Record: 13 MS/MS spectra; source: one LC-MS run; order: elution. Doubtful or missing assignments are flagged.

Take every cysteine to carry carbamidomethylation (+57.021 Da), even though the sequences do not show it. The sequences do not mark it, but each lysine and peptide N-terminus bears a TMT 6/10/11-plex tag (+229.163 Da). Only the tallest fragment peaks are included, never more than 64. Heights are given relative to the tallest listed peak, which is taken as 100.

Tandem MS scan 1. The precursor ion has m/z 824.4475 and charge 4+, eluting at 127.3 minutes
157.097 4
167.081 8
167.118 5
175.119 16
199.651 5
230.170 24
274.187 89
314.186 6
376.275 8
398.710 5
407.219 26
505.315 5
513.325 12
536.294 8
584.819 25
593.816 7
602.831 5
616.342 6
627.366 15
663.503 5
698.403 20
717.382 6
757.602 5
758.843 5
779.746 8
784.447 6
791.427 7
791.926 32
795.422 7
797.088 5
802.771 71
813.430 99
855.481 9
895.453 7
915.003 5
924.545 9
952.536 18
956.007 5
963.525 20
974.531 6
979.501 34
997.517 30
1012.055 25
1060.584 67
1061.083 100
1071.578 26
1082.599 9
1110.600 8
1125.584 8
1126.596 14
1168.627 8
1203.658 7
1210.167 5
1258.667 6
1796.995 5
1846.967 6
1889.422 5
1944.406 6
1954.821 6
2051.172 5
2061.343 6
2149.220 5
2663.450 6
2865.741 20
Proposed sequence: M[Oxidation]ISNADPSIPPPPRAPAPAPPGTVTQVDVR isolated at M+1
Probability correct: 85%
Next best: something else, probability 15%
Stretches of unproven order: M1-I9, P13-A19, G22-V24, Q26-D28
Labelled peaks: y(21)(2+) 13C 1061.08, b(6)-CH4SO 813.43, y(2) 274.19, y(21)(2+) 1060.58, b(8)-CH4SO 997.52, y(10) 1071.58, y(20)(2+) 1012.06, y(11)(2+) 584.82, cleaved tag 230.17, b(5)-CH4SO 698.40, y(19)(2+) 963.53, y(1) 175.12, b(4)-CH4SO 627.37, b(3)-CH4SO 513.33, y(11) 1168.63, b(9)-CH4SO 1110.60, y(10)(2+) 536.29, y(9) 974.53, y(6) 717.38, y(5) 616.34, y(18)(2+) 915.00

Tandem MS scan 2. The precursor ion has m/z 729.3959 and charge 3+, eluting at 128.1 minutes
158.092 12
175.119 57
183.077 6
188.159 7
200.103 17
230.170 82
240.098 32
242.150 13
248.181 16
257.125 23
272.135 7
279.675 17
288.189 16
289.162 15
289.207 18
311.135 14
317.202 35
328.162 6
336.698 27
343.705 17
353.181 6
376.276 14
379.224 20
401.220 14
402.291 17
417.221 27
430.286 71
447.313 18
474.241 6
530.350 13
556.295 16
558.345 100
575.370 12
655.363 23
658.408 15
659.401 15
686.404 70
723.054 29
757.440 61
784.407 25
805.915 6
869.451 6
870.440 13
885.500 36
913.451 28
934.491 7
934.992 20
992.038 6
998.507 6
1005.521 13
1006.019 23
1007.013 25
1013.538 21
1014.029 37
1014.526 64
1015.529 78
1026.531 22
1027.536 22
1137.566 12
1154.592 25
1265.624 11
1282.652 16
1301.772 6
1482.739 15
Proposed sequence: SLQQAQQQLEEVRQNR isolated at M+2
Probability correct: 99%
Next best: none
Stretches of unproven order: Q7-E10, V12-R13
Labelled peaks: b(3) 558.35, cleaved tag 230.17, b(2) 430.29, b(4) 686.40, b(5) 757.44, y(1) 175.12, b(6) 885.50, b(1) 317.20, prec-NH3(3+) 723.05, y(7)-NH3 913.45, y(3) 417.22, y(5)(2+) 336.70, y(9)-NH3 1154.59, y(6)-NH3 784.41, QQ internal 257.13, y(5)-NH3 655.36, y(8)-NH3 13C 1027.54, y(8)-NH3 1026.53, y(15)(2+) 13C 934.99, a(1) 289.21, QA internal 200.10, a(2) 402.29, y(4)-NH3 556.30, y(10)-NH3 1282.65, a(4) 658.41, y(2) 289.16, y(6)(2+) 401.22, LQ internal 242.15, a(3) 530.35, y(1)-NH3 158.09, y(2)-NH3 272.14, y(15)(2+) 934.49, QQA internal 328.16

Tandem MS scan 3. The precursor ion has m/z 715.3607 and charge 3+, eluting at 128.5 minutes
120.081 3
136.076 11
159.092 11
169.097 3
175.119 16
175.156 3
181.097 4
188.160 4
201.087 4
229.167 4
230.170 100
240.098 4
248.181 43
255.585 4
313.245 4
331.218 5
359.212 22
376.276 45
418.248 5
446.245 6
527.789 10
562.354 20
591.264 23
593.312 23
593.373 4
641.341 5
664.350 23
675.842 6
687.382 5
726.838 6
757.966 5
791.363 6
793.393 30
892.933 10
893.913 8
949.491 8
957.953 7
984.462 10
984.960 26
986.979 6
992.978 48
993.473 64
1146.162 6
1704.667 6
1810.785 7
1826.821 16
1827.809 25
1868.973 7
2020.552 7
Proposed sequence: ESFAEMNRGSNEWK isolated at M+1
Probability correct: 99%
Next best: none
Stretches of unproven order: M6-R8, G9-N11
Labelled peaks: cleaved tag 230.17, y(1) 376.28, b(5) 793.39, b(4) 664.35, b(3) 593.31, b(1) 359.21, y(2) 562.35, Imm-W 159.09, y(13)(2+) 892.93, y(6) 949.49, b(11)(2+) 726.84, b(12)(2+) 791.36, b(2) 446.25, y(9)(2+) 675.84, a(2) 418.25, a(1) 331.22, Imm-F 120.08

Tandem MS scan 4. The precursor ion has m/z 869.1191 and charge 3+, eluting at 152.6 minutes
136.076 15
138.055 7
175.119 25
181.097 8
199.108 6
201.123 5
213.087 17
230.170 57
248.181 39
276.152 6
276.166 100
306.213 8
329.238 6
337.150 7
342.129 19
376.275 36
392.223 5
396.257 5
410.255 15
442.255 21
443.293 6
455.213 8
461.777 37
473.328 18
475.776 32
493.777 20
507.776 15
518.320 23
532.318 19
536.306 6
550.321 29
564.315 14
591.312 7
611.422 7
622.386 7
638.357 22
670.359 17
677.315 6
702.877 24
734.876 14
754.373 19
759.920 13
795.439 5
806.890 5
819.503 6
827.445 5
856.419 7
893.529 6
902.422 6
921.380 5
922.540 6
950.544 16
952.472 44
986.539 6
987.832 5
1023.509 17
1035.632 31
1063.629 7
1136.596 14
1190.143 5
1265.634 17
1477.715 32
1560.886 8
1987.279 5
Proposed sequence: GRPVPM[Oxidation]MIPDELAPTYSLDTR isolated at M+1
Probability correct: 90%
Next best: none
Stretches of unproven order: G1-R2, P3-M6, P9-D10, P14-T15, S17-D19
Labelled peaks: y(2) 276.17, cleaved tag 230.17, y(8) 952.47, y(13) 1477.72, y(1) 175.12, b(6)(2+) 442.26, PDE internal 342.13, y(6) 754.37, b(10)(2+) 670.36, y(11) 1265.63, y(9) 1023.51, b(7)-CH4SO 950.54, b(7)(2+) 507.78, Imm-Y 136.08, b(8)(2+) 564.32, y(10) 1136.60, b(11)(2+) 734.88, IPDE internal 455.21, b(4)-NH3 622.39, b(8)-CH4SO 1063.63, y(5) 591.31, b(2) 443.29, b(6)-CH4SO 819.50, PTYSLD internal 677.32

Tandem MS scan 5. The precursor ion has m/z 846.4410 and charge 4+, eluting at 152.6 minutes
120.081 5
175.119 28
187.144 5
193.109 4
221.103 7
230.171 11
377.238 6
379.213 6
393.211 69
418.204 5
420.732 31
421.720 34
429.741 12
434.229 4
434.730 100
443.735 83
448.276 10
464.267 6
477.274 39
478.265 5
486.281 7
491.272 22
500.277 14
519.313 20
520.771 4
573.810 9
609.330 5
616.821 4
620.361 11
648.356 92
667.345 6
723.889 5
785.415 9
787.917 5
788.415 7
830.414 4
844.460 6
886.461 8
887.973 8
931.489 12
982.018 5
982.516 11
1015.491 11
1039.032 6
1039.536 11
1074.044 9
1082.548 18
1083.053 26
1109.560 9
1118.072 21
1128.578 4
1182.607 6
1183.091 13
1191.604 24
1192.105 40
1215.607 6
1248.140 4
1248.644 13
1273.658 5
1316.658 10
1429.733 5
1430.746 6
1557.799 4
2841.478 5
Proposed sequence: FAAEHTIFASNTSSLQITSIANATTRQDR isolated at M+2
Probability correct: 99%
Next best: none
Stretches of unproven order: S19-R26, Q27-D28
Labelled peaks: b(6)-H2O(2+) 434.73, b(4) 648.36, b(6)(2+) 443.74, b(5)(2+) 393.21, y(22)(2+) 13C 1192.11, y(1) 175.12, y(20)(2+) 13C 1083.05, y(22)(2+) 1191.60, b(7)-H2O(2+) 491.27, y(21)(2+) 1118.07, b(3) 519.31, y(20)(2+) 1082.55, b(7)(2+) 500.28, y(22)-NH3(2+) 1183.09, y(23)(2+) 13C 1248.64, y(17)(2+) 931.49, y(18)(2+) 13C 982.52, a(4) 620.36, y(9)-NH3 1015.49, cleaved tag 230.17, y(19)(2+) 13C 1039.54, y(12)-NH3 1316.66, b(2) 448.28, b(8)(2+) 573.81, y(20)-NH3(2+) 1074.04, b(5) 785.42, y(16)(2+) 887.97, b(6) 886.46, y(14)(2+) 13C 788.42, y(12)(2+) 667.35, y(19)(2+) 1039.03, y(22)-H2O(2+) 1182.61, b(1) 377.24, y(15)(2+) 844.46, y(11)-NH3 1215.61, y(13)-NH3 13C 1430.75, y(14)(2+) 787.92, y(18)(2+) 982.02, Imm-F 120.08, y(13)-NH3 1429.73, y(3) 418.20, y(13)(2+) 723.89, b(9)(2+) 609.33, y(23)(2+) 1248.14, y(7)-NH3 830.41, y(11)(2+) 616.82, y(10)-NH3 1128.58, y(14)-NH3 1557.80

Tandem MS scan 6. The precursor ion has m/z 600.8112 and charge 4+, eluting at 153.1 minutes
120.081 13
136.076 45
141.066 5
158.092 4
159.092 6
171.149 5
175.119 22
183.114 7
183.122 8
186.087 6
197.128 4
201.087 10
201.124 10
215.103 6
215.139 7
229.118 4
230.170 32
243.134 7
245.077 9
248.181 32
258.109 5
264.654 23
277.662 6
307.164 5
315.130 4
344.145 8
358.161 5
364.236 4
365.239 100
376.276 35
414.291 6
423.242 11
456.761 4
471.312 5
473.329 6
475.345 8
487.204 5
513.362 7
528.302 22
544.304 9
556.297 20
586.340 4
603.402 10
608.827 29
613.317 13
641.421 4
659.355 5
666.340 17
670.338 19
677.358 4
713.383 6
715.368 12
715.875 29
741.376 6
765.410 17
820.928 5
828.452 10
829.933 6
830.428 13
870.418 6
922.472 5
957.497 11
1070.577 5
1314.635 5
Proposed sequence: YYGGAEVVDEIELLCQRR isolated at M+1
Probability correct: 99%
Next best: none
Stretches of unproven order: Y1-Y2, I11-E12, L13-R17
Labelled peaks: a(1) 365.24, Imm-Y 136.08, cleaved tag 230.17, y(11)(2+) 715.88, y(9)(2+) 608.83, y(1) 175.12, a(2) 528.30, b(2) 556.30, b(4) 670.34, y(10)(2+) 666.34, y(12)(2+) 765.41, b(3) 613.32, y(13)(2+) 13C 830.43, y(5)-NH3 715.37, y(6)(2+) 423.24, y(7)-NH3 957.50, EV-CO internal 201.12, y(6)-NH3 828.45, AE internal 201.09, y(8)(2+) 544.30, DE internal 245.08, VDE internal 344.15, EI-CO internal 215.14, EI internal 243.13, a(5) 713.38, VD internal 215.10, y(13)(2+) 829.93, b(5) 741.38, GGA internal 186.09, b(6) 870.42, y(10)-NH3 1314.64, y(16)(2+) 922.47, DEI internal 358.16, y(8)-NH3 1070.58, GAE internal 258.11, y(13)-H2O(2+) 820.93, DEIE internal 487.20, EV internal 229.12, y(1)-NH3 158.09, GGAE internal 315.13

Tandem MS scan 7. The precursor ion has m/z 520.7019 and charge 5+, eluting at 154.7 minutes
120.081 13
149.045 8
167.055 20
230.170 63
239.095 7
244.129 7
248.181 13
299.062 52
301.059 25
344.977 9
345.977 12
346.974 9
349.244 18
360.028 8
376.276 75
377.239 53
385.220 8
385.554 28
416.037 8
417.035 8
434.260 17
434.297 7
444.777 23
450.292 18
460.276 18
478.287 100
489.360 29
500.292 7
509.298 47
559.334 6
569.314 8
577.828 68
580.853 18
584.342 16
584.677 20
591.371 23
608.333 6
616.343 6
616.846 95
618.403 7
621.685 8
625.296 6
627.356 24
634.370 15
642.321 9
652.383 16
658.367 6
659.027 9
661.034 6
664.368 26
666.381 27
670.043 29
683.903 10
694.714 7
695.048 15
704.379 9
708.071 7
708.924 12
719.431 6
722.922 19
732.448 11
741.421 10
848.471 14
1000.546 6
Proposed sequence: FTLQELRDVLHERNELK isolated at M+1
Probability correct: 99%
Next best: none
Stretches of unproven order: L6-R7
Labelled peaks: b(2) 478.29, b(8)(2+) 616.85, y(1) 376.28, y(7)(2+) 577.83, cleaved tag 230.17, b(1) 377.24, y(6)(2+) 509.30, y(14)(3+) 670.04, y(2) 489.36, y(7)(3+) 385.55, b(9)(2+) 666.38, y(13)(3+) 627.36, b(3) 591.37, y(5)(2+) 444.78, y(12)(3+) 13C 584.68, b(10)(2+) 722.92, a(1) 349.24, a(2) 450.29, b(2)-H2O 460.28, y(12)(3+) 584.34, y(8)(2+) 634.37, b(5) 848.47, Imm-F 120.08, y(4) 732.45, y(10)(2+) 741.42, y(9)(2+) 683.90, LRD internal 385.22, y(7)-NH3(2+) 569.31, y(6)-H2O(2+) 500.29, y(3) 618.40, b(4) 719.43, b(8)-NH3(2+) 608.33, b(14)(3+) 661.03, b(7)(2+) 559.33

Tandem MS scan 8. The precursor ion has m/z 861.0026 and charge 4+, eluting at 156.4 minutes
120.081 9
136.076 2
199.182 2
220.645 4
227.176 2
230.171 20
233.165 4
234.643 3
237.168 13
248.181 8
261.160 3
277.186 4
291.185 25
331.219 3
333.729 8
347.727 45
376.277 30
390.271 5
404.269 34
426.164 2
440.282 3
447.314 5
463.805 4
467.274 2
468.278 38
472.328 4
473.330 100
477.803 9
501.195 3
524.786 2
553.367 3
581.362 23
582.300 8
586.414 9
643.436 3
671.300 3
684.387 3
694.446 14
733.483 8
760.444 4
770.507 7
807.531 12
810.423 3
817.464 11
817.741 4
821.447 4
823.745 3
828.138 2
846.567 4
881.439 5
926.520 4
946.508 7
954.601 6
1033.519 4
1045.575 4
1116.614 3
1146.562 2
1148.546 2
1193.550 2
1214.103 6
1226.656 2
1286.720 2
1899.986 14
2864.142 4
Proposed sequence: THILLFLPKSVSDYDGKLSN[Deamidated]FK isolated at M+1
Probability correct: 55%
Next best: THILLFLPKSVSDYDGKLSNFK isolated at M+2, probability 30%; something else, probability 15%
The extra dalton could be deamidation or an isotope peak.
Labelled peaks (top candidate): b(4)(2+) 347.73, b(2) 468.28, b(5)(2+) 404.27, y(1) 376.28, b(3)(2+) 291.19, b(3) 581.36, cleaved tag 230.17, b(4) 694.45, b(5) 807.53, Imm-F 120.08, b(6)(2+) 477.80, b(6) 954.60, LF-CO internal 233.17, b(1) 331.22, a(3) 553.37, LF internal 261.16, a(2) 440.28, b(2)(2+) 234.64, Imm-Y 136.08, IL internal 227.18, IL-CO internal 199.18

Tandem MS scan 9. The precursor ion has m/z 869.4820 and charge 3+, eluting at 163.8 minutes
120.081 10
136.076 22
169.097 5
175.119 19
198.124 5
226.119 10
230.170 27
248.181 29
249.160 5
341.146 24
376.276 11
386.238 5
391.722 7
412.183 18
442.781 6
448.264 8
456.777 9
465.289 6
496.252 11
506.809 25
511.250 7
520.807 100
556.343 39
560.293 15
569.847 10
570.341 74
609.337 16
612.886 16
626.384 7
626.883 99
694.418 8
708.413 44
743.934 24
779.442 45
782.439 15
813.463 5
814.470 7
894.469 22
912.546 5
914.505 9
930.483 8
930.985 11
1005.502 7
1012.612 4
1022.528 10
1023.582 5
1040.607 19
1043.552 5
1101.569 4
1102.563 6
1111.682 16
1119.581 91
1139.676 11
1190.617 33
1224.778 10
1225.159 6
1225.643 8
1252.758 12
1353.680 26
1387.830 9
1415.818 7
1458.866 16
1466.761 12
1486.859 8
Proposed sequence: SSRPAALQVLYAPQDAVLSSFR isolated at M+1
Probability correct: 99%
Next best: none
Stretches of unproven order: S1-L7, A16-V17, S19-F21
Labelled peaks: b(8)(2+) 520.81, b(10)(2+) 626.88, y(10) 1119.58, b(9)(2+) 570.34, y(7) 779.44, y(11) 1190.62, cleaved tag 230.17, y(12) 1353.68, b(12)(2+) 743.93, PQD internal 341.15, y(8) 894.47, Imm-Y 136.08, y(1) 175.12, b(8) 1040.61, APQD internal 412.18, a(12) 1458.87, y(5) 609.34, a(9) 1111.68, b(6)-NH3 782.44, y(10)(2+) 560.29, y(13) 1466.76, b(10) 1252.76, y(4) 496.25, b(9) 1139.68, y(9) 1022.53, Imm-F 120.08, PQ internal 226.12, a(11) 1387.83, b(7)(2+) 456.78, b(12) 1486.86, b(7)-NH3(2+) 448.26, PQDAV internal 511.25, y(9)-NH3 1005.50, b(6)-NH3(2+) 391.72, b(11) 1415.82, y(10)-NH3 1102.56, PA internal 169.10, PQ-CO internal 198.12, b(8)-NH3 1023.58, b(7) 912.55, y(10)-H2O 1101.57, a(8) 1012.61

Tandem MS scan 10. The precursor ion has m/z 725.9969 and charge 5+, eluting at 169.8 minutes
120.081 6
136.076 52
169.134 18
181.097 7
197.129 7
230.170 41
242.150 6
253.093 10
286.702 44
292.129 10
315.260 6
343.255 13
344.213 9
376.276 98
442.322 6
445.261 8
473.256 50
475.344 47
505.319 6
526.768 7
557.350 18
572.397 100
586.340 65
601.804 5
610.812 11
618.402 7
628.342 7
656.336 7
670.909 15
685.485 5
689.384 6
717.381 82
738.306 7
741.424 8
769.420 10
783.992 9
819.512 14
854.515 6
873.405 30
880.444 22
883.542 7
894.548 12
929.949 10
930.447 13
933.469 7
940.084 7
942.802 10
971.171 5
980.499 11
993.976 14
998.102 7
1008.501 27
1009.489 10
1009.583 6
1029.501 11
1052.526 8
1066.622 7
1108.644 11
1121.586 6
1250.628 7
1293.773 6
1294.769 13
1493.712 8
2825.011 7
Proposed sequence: NELMYQLEQDHDLQAILQERELLPVK isolated at M+2
Probability correct: 99%
Next best: none
Stretches of unproven order: Q9-D10, H11-D12, Q18-E21
Labelled peaks: y(3) 572.40, y(1) 376.28, b(4) 717.38, b(3) 586.34, Imm-Y 136.08, b(2) 473.26, y(2) 475.34, y(3)(2+) 286.70, cleaved tag 230.17, b(12)(2+) 873.41, b(6) 1008.50, b(5) 880.44, PV-CO internal 169.13, y(9)(2+) 670.91, y(12)(2+) 819.51, b(14)(2+) 993.98, b(13)(2+) 13C 930.45, b(15)(2+) 1029.50, b(22)(3+) 980.50, b(21)(3+) 942.80, YQ internal 292.13, DH internal 253.09, b(13)(2+) 929.95, b(1) 344.21, y(11)(2+) 783.99, b(10) 1493.71, a(2) 445.26, b(8) 1250.63, PV internal 197.13, y(13)(2+) 883.54, y(14)(2+) 940.08, b(7) 1121.59, QL internal 242.15, a(4) 689.38, y(4) 685.49

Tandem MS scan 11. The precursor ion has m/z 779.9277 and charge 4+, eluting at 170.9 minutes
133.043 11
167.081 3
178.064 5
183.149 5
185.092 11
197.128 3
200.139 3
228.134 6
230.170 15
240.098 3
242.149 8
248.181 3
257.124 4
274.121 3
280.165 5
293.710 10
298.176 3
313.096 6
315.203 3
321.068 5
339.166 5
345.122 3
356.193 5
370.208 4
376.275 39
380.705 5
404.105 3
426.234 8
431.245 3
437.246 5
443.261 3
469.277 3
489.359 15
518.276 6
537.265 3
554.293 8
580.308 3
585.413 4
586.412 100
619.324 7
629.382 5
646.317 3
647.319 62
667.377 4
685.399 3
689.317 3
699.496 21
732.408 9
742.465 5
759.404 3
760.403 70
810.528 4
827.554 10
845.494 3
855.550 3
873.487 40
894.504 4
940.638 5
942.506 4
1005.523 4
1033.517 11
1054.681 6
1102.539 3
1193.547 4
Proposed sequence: SNSEIICCTTPSLQQLNLQLPLK isolated at M+1
Probability correct: 98%
Next best: none
Stretches of unproven order: S1-N2, T9-L16
Labelled peaks: y(3) 586.41, b(5) 760.40, b(4) 647.32, b(6) 873.49, y(1) 376.28, y(4) 699.50, cleaved tag 230.17, y(2) 489.36, Imm-C(cam) 133.04, PS internal 185.09, b(7) 1033.52, y(5) 827.55, y(3)(2+) 293.71, a(5) 732.41, LQ internal 242.15, PSLQ internal 426.23, PSLQQ internal 554.29, a(4) 619.32, b(3) 518.28, y(7) 1054.68, LN internal 228.13, QLN internal 356.19, PSL-H2O internal 280.17, y(6) 940.64, CC internal 321.07, a(7) 1005.52, y(5)-NH3 810.53, b(8) 1193.55, QQ internal 257.12, PSLQQL internal 667.38, LQQ internal 370.21, b(2) 431.25, PS-H2O internal 167.08, PSL internal 298.18, LN-CO internal 200.14, IC internal 274.12, a(6) 845.49, QLNL internal 469.28

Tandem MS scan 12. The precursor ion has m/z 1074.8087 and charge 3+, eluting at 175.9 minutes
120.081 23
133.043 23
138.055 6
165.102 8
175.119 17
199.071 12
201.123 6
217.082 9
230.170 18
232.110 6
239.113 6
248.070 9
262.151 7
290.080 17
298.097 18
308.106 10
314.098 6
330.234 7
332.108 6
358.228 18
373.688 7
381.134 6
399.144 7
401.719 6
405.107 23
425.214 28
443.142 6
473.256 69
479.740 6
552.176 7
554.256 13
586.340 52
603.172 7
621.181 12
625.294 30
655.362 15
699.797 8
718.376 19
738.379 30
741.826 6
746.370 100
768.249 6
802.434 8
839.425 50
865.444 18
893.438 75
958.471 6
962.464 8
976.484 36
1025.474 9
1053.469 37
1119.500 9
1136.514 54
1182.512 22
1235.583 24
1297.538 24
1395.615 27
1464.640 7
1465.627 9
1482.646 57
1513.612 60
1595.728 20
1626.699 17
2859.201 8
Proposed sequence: QDLCFCEDTDLLSCVCHTLAEYSR isolated at M+1
Probability correct: 99%
Next best: none
Stretches of unproven order: T9-D10
Labelled peaks: b(4) 746.37, b(5) 893.44, b(2) 473.26, b(10) 1513.61, y(12) 1482.65, y(9) 1136.51, b(3) 586.34, y(7) 839.43, b(6) 1053.47, y(8) 976.48, y(5) 625.29, y(6) 738.38, y(3) 425.21, y(11) 1395.62, b(8) 1297.54, y(10) 1235.58, Imm-C(cam) 133.04, Imm-F 120.08, CED internal 405.11, b(7) 1182.51, y(13) 1595.73, a(4) 718.38, b(1) 358.23, CH internal 298.10, cleaved tag 230.17, a(5) 865.44, CE internal 290.08, y(1) 175.12, b(11) 1626.70, y(4) 554.26, DT-H2O internal 199.07, CF internal 308.11, y(12)-NH3 1465.63, DT internal 217.08, SC internal 248.07, a(6) 1025.47, CHT internal 399.14, y(2) 262.15, y(12)-H2O 1464.64, FCED internal 552.18, a(1) 330.23, DTD internal 332.11, DTD-H2O internal 314.10, HT internal 239.11, y(8)-H2O(2+) 479.74, LS internal 201.12, y(12)(2+) 741.83, y(8)-H2O 958.47, CHT-H2O internal 381.13

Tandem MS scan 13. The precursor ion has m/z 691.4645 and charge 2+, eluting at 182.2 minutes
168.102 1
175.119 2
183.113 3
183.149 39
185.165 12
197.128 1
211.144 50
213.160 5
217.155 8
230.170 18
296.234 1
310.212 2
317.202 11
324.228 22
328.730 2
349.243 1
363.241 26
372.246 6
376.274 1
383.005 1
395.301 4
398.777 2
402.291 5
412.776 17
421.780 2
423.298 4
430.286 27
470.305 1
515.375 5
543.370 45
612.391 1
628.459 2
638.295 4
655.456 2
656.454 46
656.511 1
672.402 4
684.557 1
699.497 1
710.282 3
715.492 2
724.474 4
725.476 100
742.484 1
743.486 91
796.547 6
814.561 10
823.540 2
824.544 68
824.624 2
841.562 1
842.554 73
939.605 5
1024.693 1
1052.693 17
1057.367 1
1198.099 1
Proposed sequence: SILLSVPLLVV
Probability correct: 99%
Next best: none
Termini: one end was not made by the enzyme
Stretches of unproven order: none
Labelled peaks: b(5)-H2O 725.48, b(5) 743.49, b(6) 842.55, b(6)-H2O 824.54, PL internal 211.14, b(4) 656.45, b(3) 543.37, PL-CO internal 183.15, b(2) 430.29, PLL internal 324.23, cleaved tag 230.17, b(8) 1052.69, LV-CO internal 185.17, b(1) 317.20, a(6) 814.56, y(2) 217.16, a(2) 402.29, LV internal 213.16, a(3) 515.38, b(7) 939.61, VPLL internal 423.30, a(5) 715.49, VPL internal 310.21, a(4) 628.46, VP internal 197.13, a(8) 1024.69

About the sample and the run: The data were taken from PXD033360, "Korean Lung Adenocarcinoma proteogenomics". The material is from Homo sapiens. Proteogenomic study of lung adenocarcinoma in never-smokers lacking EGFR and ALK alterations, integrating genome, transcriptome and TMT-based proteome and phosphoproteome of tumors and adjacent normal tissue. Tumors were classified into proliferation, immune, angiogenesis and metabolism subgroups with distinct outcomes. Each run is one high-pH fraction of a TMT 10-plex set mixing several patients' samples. Proteins were subjected to digestion with trypsin. Spectra were recorded on Q Exactive using HCD fragmentation.